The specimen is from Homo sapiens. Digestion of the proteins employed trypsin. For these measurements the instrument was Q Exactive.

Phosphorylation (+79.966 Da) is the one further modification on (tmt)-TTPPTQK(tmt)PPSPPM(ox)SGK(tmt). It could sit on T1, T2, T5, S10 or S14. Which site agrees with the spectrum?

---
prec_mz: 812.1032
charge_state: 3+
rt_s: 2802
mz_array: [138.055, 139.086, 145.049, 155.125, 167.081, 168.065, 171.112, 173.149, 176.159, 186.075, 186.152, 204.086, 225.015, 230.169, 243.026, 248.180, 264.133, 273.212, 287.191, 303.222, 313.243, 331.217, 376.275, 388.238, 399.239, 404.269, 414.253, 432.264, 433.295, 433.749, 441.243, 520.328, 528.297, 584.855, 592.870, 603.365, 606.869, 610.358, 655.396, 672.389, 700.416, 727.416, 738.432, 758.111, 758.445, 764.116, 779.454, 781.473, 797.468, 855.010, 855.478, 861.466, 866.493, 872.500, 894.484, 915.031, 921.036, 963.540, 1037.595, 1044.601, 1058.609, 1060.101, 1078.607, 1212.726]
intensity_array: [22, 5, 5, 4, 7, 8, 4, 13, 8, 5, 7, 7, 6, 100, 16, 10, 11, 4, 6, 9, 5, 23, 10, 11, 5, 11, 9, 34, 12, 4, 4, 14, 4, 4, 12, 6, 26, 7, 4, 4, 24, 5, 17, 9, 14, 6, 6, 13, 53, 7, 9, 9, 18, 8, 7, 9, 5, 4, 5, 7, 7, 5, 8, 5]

There is a fit between y(3) at 520.328 and y(6) at 861.466 and S10, and none between y(3) at 520.328 and y(6) at 861.466 and S14. For b(7)++ at 606.869, b(6) at 855.478 and b(7) at 1212.726, S10 gives a match and placement on T5 gives none. Putting the modification on S10 matches b(2) at 432.264, b(7)++ at 606.869 and b(6) at 855.478; putting it on T2 does not. The modified residue is S10: (tmt)-TTPPTQK(tmt)PPS(ph)PPM(ox)SGK(tmt).

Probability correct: 99%
Peak assignments: intact tag = 230.169, a(1) = 303.222, b(1) = 331.217, y(1) = 376.275, a(2) = 404.269, b(2)-H2O = 414.253, b(2) = 432.264, y(2) = 433.295, y(3) = 520.328, y(4)-CH4SO = 603.365, b(7)++ = 606.869, b(8)++ = 655.396, y(5)-CH4SO = 700.416, b(5) = 727.416, b(10)-H3PO4++ = 738.432, internal PPTQK(tmt) = 781.473, y(6)-CH4SO = 797.468, b(6) = 855.478, y(6) = 861.466, b(7) = 1212.726